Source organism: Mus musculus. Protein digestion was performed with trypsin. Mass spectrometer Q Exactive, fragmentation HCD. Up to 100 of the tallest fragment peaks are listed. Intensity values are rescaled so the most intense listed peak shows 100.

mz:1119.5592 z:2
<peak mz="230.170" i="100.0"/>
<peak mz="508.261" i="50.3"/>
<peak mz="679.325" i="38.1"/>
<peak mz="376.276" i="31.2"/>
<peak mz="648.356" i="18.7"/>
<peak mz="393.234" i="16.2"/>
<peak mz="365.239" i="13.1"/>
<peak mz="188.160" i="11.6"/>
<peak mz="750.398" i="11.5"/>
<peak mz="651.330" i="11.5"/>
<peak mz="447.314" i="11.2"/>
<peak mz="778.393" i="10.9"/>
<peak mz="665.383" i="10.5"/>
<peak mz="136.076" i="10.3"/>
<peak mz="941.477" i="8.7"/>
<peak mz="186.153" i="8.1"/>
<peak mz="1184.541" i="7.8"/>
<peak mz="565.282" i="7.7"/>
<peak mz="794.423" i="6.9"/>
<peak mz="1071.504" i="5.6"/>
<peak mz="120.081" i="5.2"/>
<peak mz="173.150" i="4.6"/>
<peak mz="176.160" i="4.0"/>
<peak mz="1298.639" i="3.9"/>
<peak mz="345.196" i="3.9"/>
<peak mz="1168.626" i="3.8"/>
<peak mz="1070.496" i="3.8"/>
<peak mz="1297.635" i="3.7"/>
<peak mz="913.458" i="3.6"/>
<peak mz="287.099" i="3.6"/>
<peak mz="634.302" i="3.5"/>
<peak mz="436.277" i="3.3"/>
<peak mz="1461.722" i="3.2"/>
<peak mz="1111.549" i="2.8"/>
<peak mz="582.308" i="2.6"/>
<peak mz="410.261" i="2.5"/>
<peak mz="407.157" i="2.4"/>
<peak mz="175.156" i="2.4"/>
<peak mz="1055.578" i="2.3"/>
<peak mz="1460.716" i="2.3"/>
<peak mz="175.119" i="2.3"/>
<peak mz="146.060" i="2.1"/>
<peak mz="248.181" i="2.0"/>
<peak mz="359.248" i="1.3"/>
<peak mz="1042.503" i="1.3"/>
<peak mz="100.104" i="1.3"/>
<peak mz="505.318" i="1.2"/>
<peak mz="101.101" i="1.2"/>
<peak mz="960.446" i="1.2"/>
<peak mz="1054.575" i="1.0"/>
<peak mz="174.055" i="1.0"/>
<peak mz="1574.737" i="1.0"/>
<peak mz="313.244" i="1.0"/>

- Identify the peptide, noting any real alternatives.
  * (+229.16)-YDGNVYENLFEW(+31.99)AK(+229.16) - fairly high

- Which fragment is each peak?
  immonium F = 120.08, immonium Y = 136.08, intact tag = 230.17, int DGN = 287.10, y1-NH3 = 359.25, a1 = 365.24, y1 = 376.28, b1 = 393.23, int YEN = 407.16, y2 = 447.31, b2 = 508.26, b3 = 565.28, y3-NH3 = 648.36, a4 = 651.33, y3 = 665.38, b4 = 679.33, a5 = 750.40, b5 = 778.39, y4 = 794.42, a7 = 1042.50, y6 = 1054.58, b7 = 1070.50, y7 = 1168.63, b8 = 1184.54, b9 = 1297.64, b9 13C = 1298.64, y9 = 1460.72, y9 13C = 1461.72

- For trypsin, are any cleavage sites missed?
  Missed sites: 0.

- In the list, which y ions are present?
  y1, y2, y3, y4, y6, y7 and y9.

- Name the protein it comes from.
  Peroxisomal acyl-coenzyme A oxidase 1 (Acox1, Q9R0H0), residues 624 to 637; the same sequence is also encoded elsewhere (other genes: 1).